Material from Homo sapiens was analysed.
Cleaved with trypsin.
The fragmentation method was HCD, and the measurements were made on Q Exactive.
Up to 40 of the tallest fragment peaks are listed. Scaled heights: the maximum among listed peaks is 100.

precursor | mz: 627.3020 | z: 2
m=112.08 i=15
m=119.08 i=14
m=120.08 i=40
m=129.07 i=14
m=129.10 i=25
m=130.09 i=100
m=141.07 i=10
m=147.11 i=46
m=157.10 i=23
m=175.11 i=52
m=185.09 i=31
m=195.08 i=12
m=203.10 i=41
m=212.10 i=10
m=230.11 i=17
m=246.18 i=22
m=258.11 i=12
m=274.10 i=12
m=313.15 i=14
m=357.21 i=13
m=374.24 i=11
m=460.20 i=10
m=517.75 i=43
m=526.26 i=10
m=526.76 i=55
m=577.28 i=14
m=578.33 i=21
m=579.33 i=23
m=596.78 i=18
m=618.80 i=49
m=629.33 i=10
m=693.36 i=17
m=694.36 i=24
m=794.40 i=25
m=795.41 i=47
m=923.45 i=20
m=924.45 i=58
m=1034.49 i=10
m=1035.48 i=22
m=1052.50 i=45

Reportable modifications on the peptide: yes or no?
No reportable modification.

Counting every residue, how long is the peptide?
Length: 11 residues.

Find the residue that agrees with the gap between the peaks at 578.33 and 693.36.
Spacing 115.03 -> aspartate (D), residue mass 115.03.

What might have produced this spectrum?
TTQETDGFQVK, very high, 99%

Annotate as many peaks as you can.
m/z 130.09: y1-NH3
m/z 175.11: a2
m/z 147.11: y1
m/z 203.10: b2
m/z 120.08: imm. F
m/z 185.09: b2-H2O
m/z 794.40: y7
m/z 129.10: y1-H2O
m/z 246.18: y2
m/z 578.33: y5
m/z 923.45: y8
m/z 230.11: internal-TQ
m/z 693.36: y6
m/z 313.15: b3-H2O
m/z 357.21: y3-NH3
m/z 258.11: internal-QE
m/z 274.10: internal-TDG
m/z 374.24: y3
m/z 526.26: y9++
m/z 212.10: internal-TQ-H2O
m/z 460.20: b4